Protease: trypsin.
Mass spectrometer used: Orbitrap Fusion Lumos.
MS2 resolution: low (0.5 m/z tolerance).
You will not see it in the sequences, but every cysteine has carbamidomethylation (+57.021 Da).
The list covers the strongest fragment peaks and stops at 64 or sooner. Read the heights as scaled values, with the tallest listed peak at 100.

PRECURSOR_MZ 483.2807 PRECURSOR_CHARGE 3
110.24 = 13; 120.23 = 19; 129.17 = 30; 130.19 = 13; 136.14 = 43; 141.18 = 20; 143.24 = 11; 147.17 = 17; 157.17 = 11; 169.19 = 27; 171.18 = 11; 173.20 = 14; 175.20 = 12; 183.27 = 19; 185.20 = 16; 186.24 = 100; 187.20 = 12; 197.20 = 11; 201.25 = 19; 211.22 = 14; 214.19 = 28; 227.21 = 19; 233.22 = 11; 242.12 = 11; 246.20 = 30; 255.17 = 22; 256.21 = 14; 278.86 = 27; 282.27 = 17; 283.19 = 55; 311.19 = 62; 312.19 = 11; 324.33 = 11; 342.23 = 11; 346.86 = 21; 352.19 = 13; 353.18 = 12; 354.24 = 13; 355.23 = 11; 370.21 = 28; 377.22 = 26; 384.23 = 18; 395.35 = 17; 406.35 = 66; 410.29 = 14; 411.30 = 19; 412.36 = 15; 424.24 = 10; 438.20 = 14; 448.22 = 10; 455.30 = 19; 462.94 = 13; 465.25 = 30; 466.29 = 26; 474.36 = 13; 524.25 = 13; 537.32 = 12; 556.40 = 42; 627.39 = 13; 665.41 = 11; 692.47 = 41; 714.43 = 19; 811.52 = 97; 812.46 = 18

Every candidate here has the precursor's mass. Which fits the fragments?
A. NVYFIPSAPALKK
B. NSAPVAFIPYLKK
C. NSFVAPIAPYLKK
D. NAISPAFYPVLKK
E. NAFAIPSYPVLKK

A, namely NVYFIPSAPALKK. Matched b and y ions: 11 for A, 3 for B, 4 for C, 3 for D and 3 for E.

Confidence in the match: very strong
Peak assignments:
| m/z | ion |
|---|---|
| 147.17 | y1+ |
| 556.40 | y5+ |
| 278.86 | y5++ |
| 627.39 | y6+ |
| 714.43 | y7+ |
| 811.52 | y8+ |
| 406.35 | y8++ |
| 462.94 | y9++ |
| 214.19 | b2+ |
| 377.22 | b3+ |
| 524.25 | b4+ |
| 411.30 | b7++ |
| 129.17 | y1-H2O+ |
| 186.24 | a2+ |
| 120.23 | Imm-F |
| 136.14 | Imm-Y |
| 812.46 | y8+ iso1 |